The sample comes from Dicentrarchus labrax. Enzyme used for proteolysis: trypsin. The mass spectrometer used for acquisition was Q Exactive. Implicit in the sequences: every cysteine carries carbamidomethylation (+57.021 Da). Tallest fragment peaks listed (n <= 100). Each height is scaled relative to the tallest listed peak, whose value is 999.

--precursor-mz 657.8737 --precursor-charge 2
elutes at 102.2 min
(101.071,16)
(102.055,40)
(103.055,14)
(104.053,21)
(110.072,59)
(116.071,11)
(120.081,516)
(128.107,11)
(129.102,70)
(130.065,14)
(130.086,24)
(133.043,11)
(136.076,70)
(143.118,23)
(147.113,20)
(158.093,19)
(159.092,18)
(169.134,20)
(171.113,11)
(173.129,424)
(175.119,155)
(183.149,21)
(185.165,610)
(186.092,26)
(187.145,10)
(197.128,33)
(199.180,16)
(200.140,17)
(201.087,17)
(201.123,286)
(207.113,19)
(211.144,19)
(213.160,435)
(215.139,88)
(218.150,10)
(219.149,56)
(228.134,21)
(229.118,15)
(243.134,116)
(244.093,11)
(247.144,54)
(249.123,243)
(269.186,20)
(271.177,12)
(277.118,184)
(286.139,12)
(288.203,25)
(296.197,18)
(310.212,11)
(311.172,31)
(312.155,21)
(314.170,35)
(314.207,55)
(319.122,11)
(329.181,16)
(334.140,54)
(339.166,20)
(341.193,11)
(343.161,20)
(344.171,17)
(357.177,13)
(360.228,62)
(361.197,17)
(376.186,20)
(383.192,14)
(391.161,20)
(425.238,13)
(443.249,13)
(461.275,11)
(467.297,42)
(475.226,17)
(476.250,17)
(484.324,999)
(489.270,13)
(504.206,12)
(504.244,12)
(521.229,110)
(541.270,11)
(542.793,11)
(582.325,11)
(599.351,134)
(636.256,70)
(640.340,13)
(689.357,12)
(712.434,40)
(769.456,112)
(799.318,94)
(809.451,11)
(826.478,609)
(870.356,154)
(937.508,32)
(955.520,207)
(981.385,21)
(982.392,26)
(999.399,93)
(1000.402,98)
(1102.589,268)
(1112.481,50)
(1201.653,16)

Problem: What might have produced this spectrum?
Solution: IVFEGGIDPVLR
Certainty: 0.98
Other possibilities: none in contention

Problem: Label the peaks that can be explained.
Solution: 102.055 E immonium, 120.081 F immonium, 143.118 internal-GI-28, 158.093 y1-17, 169.134 internal-PV-28, 171.113 internal-GI, 175.119 y1, 185.165 a2, 197.128 internal-PV, 213.160 b2, 219.149 internal-VF-28, 228.134 internal-GGI, 229.118 internal-ID, 244.093 internal-EGG, 247.144 internal-VF, 249.123 internal-FE-28, 271.177 y2-17, 277.118 internal-FE, 286.139 internal-GID, 288.203 y2, 310.212 internal-PVL, 312.155 internal-DPV, 334.140 internal-FEG, 343.161 internal-GGID, 357.177 internal-EGGI, 360.228 b3, 376.186 internal-VFE, 383.192 internal-GIDP, 391.161 internal-FEGG, 425.238 internal-IDPV, 461.275 a4, 467.297 y4-17, 484.324 y4, 489.270 b4, 542.793 y10-18^2+, 582.325 y5-17, 599.351 y5, 712.434 y6, 769.456 y7, 809.451 y8-17, 826.478 y8, 937.508 y9-18, 955.520 y9, 1102.589 y10, 1201.653 y11
Looks chimeric with: SLLEAYDCWR (2+, m/z 656.80): 201.123 b2, 314.207 b3, 361.197 y2, 443.249 b4, 521.229 y3, 636.256 y4, 799.318 y5, 870.356 y6, 999.399 y7, 1112.481 y8